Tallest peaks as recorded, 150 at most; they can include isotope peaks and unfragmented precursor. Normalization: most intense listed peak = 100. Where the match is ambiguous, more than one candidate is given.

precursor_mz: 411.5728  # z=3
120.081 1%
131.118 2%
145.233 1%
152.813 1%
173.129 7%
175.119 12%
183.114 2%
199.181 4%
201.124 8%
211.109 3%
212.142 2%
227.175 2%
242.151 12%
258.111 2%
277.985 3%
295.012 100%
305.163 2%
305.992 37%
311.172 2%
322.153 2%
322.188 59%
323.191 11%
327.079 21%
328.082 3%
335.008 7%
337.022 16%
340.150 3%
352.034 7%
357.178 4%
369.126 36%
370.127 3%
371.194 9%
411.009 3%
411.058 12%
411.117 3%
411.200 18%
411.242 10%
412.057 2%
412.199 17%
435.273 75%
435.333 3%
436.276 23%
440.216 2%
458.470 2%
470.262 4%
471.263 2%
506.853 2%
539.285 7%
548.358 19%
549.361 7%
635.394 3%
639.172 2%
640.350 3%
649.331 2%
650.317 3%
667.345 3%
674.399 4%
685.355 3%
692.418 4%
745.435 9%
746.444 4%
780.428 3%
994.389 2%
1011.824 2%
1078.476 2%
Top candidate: IQEVAGSLIFR (confidence 0.99)
Share of listed intensity explained: 46%; Cleavages seen: 9 of 10; From protein: Resistin (RETN, Q9HD89); Location: 32-42; Order not shown by the fragments: I1-Q2
Ion assignments:
y1 175.119
y2 322.188
y3 435.273
y4 548.358
y5 635.394
y6 692.418
b2 242.151
b3 371.194
b4 470.262
b7 685.355
y2-NH3 305.163
y6-H2O 674.399
y7-H2O 745.435
b7-H2O 667.345
b8-H2O 780.428
internal SL-CO 173.129
internal SL-H2O 183.114
internal LI-CO 199.181
internal SL 201.124
internal LI 227.175
internal QE 258.111
internal QEV 357.178
imm(F) 120.081
y2 iso1 323.191
y3 iso1 436.276
b4 iso1 471.263
y4 iso1 549.361
y7-H2O iso1 746.444

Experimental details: The sample originates from Homo sapiens. Enzymatic digestion was performed using trypsin. Fragmentation = HCD.